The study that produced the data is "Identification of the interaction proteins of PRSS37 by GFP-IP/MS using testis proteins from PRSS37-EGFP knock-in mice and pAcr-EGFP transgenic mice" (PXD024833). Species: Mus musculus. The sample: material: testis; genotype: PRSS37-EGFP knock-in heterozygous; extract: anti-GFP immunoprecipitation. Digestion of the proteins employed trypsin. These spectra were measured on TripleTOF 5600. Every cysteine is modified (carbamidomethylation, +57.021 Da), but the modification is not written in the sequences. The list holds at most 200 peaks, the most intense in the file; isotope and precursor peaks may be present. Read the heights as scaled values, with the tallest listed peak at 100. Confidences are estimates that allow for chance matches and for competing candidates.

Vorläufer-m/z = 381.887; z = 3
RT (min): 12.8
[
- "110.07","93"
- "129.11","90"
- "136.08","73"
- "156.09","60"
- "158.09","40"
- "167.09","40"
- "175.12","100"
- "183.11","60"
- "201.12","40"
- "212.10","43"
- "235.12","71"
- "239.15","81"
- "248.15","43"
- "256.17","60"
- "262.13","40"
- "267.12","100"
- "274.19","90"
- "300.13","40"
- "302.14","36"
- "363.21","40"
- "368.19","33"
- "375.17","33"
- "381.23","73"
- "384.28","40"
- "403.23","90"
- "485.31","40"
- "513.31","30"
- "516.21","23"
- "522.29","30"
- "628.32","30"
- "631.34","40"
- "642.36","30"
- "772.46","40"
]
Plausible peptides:
- VRKEDIEVR (0.99)
Molecular formula: C48H86N16O16; Theoretical neutral mass: 1142.6408 Da; Organism: Mus musculus; Order not fixed by the main ion series: V1-R2, D5-I6
Ions assigned: 158.09 y1-NH3+, 175.12 y1+, 239.15 b2-NH3+, 256.17 b2+, 274.19 y2+, 384.28 b3+, 403.23 y3+, 513.31 b4+, 631.34 y5+